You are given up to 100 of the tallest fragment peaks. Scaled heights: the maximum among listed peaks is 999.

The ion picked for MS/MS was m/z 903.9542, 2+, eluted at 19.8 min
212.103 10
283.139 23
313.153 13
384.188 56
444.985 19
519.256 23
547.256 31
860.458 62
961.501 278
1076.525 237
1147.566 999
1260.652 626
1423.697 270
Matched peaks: 212.103 -> internal PN, 283.139 -> internal PNA, 313.153 -> b3+, 384.188 -> b4+, 519.256 -> a5+, 547.256 -> b5+, 860.458 -> y8+, 961.501 -> y9+, 1076.525 -> y10+, 1147.566 -> y11+, 1260.652 -> y12+, 1423.697 -> y13+
Proposed sequence: TPNAYIADTTTANAQVR (90%)
Modified residues: none | Explained intensity: 99% | Bonds covered: 7 of 16

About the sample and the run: The sample originates from Chlamydomonas reinhardtii. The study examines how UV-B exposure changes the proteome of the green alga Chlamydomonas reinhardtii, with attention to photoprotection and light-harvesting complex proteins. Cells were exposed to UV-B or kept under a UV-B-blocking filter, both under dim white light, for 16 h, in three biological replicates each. Experimental condition: material: cells, membrane-enriched pellet; treatment: control (UV-B blocked); time: 16 h; medium: High Salt Medium. Digestion: trypsin. The instrument was Q Exactive HF.